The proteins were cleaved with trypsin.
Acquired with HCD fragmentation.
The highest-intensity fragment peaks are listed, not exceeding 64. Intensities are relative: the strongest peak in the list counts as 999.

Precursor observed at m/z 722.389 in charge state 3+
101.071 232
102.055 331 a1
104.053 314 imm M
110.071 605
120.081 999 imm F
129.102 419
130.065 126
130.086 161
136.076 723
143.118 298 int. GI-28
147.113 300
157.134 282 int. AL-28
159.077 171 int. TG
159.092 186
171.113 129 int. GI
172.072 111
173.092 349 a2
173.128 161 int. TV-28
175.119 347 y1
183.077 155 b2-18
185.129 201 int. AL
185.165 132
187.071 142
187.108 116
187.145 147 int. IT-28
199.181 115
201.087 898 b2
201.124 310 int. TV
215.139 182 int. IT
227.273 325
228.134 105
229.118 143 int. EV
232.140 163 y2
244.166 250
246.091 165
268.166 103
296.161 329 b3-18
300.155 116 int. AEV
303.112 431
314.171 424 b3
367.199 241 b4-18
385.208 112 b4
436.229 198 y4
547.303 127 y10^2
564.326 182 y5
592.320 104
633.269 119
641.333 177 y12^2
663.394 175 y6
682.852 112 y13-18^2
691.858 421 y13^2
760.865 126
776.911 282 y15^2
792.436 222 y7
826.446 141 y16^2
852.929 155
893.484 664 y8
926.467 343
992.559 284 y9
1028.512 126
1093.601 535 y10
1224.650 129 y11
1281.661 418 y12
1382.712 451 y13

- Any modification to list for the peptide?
  No, nothing to report.

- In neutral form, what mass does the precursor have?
  Neutral mass: 2164.145 Da; formula: (m/z − 1.00728) × 3.

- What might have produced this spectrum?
  EALAEVGITGMTVTEVKGFGR (fairly high, 90%)

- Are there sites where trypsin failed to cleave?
  Missed cleavage count: 1; located after K17.

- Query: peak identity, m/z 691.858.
  m/z 691.858 is identified as y13^2, representing the last 13 residues (TGMTVTEVKGFGR), charge 2+.